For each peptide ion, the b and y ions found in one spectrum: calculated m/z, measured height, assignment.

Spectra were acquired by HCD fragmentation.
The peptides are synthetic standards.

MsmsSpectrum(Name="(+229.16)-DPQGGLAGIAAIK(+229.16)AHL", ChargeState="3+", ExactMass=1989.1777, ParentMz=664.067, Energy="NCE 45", masses=[132.102,269.161,340.198,345.197,349.232,405.774,442.250,476.811,570.308,627.330,684.351,697.456,797.435,810.540,826.001,868.473,881.577,925.494,952.614,1038.578,1065.698,1109.615,1122.720,1180.652,1293.736], heights=[0.01,0.31,0.05,0.79,0.03,0.01,0.07,0.02,0.11,0.12,1.00,0.18,0.27,0.06,0.03,0.15,0.07,0.38,0.09,0.04,0.01,0.04,0.02,0.02,0.01], assignment=["y1","y2","y3","b1","y4^2","y5^2","b2","y7^2","b3","b4","b5","y4","b6","y5","b13^2","b7","y6","b8","y7","b9","y8","b10","y9","b11","b12"])

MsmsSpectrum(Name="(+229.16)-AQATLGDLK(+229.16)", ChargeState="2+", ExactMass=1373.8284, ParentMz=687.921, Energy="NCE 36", masses=[301.207,376.276,429.266,489.360,500.303,601.351,604.387,661.408,714.435,771.456,774.492,875.540,886.483,946.577,999.567,1074.636], heights=[0.45,0.43,0.49,1.00,0.32,0.40,0.11,0.37,0.22,0.11,0.22,0.24,0.76,0.22,0.13,0.15], assignment=["b1","y1","b2","y2","b3","b4","y3","y4","b5","b6","y5","y6","b7","y7","b8","y8"])

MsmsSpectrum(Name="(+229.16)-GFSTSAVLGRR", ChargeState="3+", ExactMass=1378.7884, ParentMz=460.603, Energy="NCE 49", masses=[175.119,194.624,251.166,287.192,300.701,331.220,336.219,379.735,388.242,430.259,434.260,473.775,501.326,521.292,600.394,622.340,709.372,758.463,780.409], heights=[1.00,0.01,0.06,0.56,0.04,0.02,0.01,0.02,0.09,0.01,0.62,0.01,0.08,0.38,0.02,0.20,0.18,0.01,0.05], assignment=["y1","y3^2","y4^2","b1","y5^2","y2","y6^2","y7^2","y3","y8^2","b2","y9^2","y4","b3","y5","b4","b5","y7","b6"])

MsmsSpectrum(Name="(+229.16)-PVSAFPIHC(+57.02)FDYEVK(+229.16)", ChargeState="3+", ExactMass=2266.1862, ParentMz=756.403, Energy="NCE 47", masses=[327.223,376.276,426.291,475.344,513.323,584.361,604.387,731.429,767.450,828.482,882.477,941.566,1029.545,1189.576], heights=[0.03,0.44,0.29,0.23,0.69,1.00,0.08,0.72,0.08,0.07,0.03,0.08,0.02,0.01], assignment=["b1","y1","b2","y2","b3","b4","y3","b5","y4","b6","y5","b7","y6","y7"])

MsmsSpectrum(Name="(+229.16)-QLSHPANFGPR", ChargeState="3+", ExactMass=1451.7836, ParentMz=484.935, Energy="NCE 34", masses=[120.081,175.119,272.172,329.193,348.206,358.229,379.701,396.732,432.250,448.230,471.313,476.262,489.272,548.288,558.345,562.806,590.305,591.317,661.342,695.404,758.394,895.453], heights=[0.01,0.04,0.03,0.13,0.32,0.22,0.94,0.04,0.10,0.04,0.30,0.18,0.08,0.01,1.00,0.03,0.56,0.21,0.49,0.44,0.90,0.02], assignment=["immonium F","y1","y2","y3","b4^2","b1","y7^2","b5^2","b6^2","y8^2","b2","y4","b7^2","y10^2","b3","b8^2","y5","b9^2","y6","b4","y7","y8"])